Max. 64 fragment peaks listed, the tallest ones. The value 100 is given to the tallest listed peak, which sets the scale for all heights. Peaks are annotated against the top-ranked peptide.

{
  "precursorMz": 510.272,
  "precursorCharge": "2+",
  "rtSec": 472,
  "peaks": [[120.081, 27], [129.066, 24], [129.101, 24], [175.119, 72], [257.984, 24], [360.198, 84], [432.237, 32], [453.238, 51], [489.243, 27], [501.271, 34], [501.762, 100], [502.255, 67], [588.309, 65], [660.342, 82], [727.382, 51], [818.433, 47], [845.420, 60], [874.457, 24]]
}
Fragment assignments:
y1+ 175.119
y3+ 360.198
y4+ 489.243
y5+ 588.309
b2+ 129.066
b4+ 432.237
b6+ 660.342
b8+ 845.420
y6-NH3+ 727.382
y7-NH3+ 874.457
p-H2O++ 501.271
p-NH3++ 501.762
F immonium 120.081
Putative peptide: AGFRVEGQR
How sure: secure
Also possible: -
Modifications: none; Monoisotopic mass: 1018.5308 Da; Intensity explained: 76%; Backbone bonds with an ion: 5 of 8; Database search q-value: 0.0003; Observed mass: 1018.529 Da; Stretches of unproven order: A1-G2, F3-R4, G7-Q8

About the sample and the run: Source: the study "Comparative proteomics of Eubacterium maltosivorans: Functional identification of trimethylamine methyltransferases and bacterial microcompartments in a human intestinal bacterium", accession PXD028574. Sample species: Eubacterium maltosivorans. The sample: material: cells; medium: basal medium with 2.5 g/L peptone and 2.5 g/L yeast extract; treatment: carnitine; dose: 20 mM; time: late exponential phase. The proteins were cleaved with trypsin. Setup: Orbitrap Exploris 480, HCD.